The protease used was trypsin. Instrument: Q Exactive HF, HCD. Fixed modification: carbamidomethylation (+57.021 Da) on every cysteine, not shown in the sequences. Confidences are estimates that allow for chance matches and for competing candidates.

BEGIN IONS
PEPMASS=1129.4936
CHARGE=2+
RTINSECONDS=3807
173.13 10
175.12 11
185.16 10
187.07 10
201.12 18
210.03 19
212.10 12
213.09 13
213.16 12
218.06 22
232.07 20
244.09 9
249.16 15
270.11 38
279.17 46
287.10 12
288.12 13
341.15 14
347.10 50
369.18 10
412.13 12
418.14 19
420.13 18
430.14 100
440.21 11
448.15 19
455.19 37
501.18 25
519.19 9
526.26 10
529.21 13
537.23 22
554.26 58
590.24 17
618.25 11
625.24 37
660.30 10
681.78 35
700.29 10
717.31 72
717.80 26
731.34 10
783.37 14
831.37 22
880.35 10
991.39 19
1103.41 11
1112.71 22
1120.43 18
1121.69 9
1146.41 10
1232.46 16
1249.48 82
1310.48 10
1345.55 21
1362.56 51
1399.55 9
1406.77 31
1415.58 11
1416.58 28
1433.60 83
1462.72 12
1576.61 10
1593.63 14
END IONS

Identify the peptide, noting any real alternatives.
NPDQVYNCEELACGETVLF
P(correct): 99%

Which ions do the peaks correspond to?
279.17 is y2 +LF, 212.10 is b2 +NP, 455.19 is b4 +DQ, 554.26 is b5 +V, 717.31 is b6 +Y, 831.37 is b7 +N, 991.39 is b8 +C, 1120.43 is b9 +E, 1249.48 is b10 +E, 1362.56 is b11 +L, 1433.60 is b12 +A, 1593.63 is b13 +C, 537.23 is b5-17, 700.29 is b6-17, 1103.41 is b9-17, 1232.46 is b10-17, 1345.55 is b11-17, 1415.58 is b12-18, 1416.58 is b12-17, 1576.61 is b13-17, 526.26 is a5, 173.13 is internal TV-28, 185.16 is internal VL-28, 187.07 is internal GE, 201.12 is internal TV, 213.09 is internal PD, 213.16 is internal VL, 218.06 is internal CG, 232.07 is internal AC, 244.09 is internal DQ, 270.11 is internal GET-18, 288.12 is internal GET, 341.15 is internal PDQ, 347.10 is internal CGE, 418.14 is internal ACGE, 440.21 is internal PDQV, 448.15 is internal CGET